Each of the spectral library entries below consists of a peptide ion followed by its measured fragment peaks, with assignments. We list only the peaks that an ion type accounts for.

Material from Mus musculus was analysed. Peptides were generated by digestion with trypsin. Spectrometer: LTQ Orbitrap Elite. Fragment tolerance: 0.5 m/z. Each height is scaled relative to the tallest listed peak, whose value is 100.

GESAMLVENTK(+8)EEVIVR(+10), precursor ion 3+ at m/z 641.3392
345.26	2	b4
397.32	5	y3
400.17	5	b8-18^2+
458.18	5	b5-18
526.99	11	y13^3+
553.43	13	y9^2+
573.34	53	y15-18^3+
617.92	25	y10^2+
667.25	40	y11^2+
724.03	73	y12^2+
763.62	9	b14^2+
789.63	51	y13^2+
824.84	14	y14^2+
859.74	12	y15-18^2+
868.54	100	y15^2+
How sure: 0.99

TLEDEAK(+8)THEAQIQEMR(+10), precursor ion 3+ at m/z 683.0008
445.03	6	y3
517.27	8	b9^2+
572.85	12	b10-18^2+
617.33	13	b11^2+
649.46	35	y16^3+
730.47	17	y12^2+
785.99	8	y13-18^2+
843.57	15	y14-18^2+
852.63	32	y14^2+
907.87	27	y15-18^2+
916.79	100	y15^2+
How sure: 0.99